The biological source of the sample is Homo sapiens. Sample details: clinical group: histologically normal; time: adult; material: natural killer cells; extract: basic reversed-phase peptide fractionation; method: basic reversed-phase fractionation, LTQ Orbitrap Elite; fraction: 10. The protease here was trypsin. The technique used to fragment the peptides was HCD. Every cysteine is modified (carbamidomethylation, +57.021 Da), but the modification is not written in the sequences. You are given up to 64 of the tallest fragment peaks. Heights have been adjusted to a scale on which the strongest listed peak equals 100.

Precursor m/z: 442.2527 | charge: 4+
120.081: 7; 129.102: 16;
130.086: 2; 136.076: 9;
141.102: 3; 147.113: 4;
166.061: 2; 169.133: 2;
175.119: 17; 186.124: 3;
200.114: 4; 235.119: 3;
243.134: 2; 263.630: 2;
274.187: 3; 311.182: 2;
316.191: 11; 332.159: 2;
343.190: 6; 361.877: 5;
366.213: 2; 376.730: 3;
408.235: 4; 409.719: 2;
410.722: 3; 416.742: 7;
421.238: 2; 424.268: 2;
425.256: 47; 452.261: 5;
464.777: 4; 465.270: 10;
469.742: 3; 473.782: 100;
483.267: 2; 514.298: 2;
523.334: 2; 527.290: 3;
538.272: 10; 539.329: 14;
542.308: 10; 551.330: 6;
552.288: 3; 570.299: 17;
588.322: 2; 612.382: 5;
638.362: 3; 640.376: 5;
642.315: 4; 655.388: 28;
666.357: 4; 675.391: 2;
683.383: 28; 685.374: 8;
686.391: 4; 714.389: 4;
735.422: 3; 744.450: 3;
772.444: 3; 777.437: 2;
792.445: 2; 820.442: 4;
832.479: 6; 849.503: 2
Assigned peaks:
y1 +R: 175.119
y2 +V: 274.187
y5 +PPA: 539.329
y7++ +GR: 376.730
y8 +P: 849.503
y8++: 425.256
y9++ +P: 473.782
y9+++: 316.191
y10++ +H: 542.308
y10+++: 361.877
y14++: 735.422
b1 +[Carbamyl]-R: 200.114
b4 +PVS: 483.267
b5 +S: 570.299
b6 +I: 683.383
b7 +H: 820.442
b7++: 410.722
y4-H2O: 424.268
y8-NH3: 832.479
y8-NH3++: 416.742
y9-NH3++: 465.270
b5-H2O: 552.288
b6-NH3: 666.357
a6: 655.388
a7: 792.445
HP internal: 235.119
PGR internal: 311.182
PPGR internal: 408.235
Best candidate: [Carbamyl]-RPVSSIHPPGRPPAVR
Probability: 0.99
PTMs: carbamylation on the N-terminus; Molecular formula: C77H128N28O20; Precursor error: -2.4 ppm; From protein: Dynamin-2 (DNM2, P50570); Protein positions: 770-785; Neutral mass: 1764.982 Da; Residues the ladder does not order: V3-S4, G10-R11, P12-A14